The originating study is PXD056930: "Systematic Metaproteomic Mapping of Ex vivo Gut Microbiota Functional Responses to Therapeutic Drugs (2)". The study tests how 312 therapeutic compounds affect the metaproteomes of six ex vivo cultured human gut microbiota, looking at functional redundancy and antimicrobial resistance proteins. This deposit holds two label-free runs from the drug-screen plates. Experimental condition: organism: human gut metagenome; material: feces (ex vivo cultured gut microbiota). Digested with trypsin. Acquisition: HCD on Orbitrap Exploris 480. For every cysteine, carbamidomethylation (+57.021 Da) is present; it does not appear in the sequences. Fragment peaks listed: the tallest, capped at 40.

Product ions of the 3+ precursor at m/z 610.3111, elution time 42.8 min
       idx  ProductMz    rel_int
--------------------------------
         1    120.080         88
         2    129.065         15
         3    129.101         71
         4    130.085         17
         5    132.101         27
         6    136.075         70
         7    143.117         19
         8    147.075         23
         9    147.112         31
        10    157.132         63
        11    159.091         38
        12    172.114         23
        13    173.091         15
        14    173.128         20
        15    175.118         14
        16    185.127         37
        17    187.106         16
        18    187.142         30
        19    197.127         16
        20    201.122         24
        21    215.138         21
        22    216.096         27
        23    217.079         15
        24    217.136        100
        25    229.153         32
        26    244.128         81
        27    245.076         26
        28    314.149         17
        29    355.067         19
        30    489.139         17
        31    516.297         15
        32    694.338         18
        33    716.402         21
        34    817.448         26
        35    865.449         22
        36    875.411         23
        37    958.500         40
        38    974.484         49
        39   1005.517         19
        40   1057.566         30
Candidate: LADEEDVVSAFHQLQK
How sure: 0.90
Modifications: none; Formula: C80H125N21O28; Theoretical neutral mass: 1827.9003 Da; Mass error: +6.1 ppm; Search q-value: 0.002; Neutral mass: 1827.911 Da
Fragment matches:
F immonium	120.080
y1-H2O	129.101
y1-NH3	130.085
y1	147.112
a2	157.132
b2	185.127
y8	958.500
y9	1057.566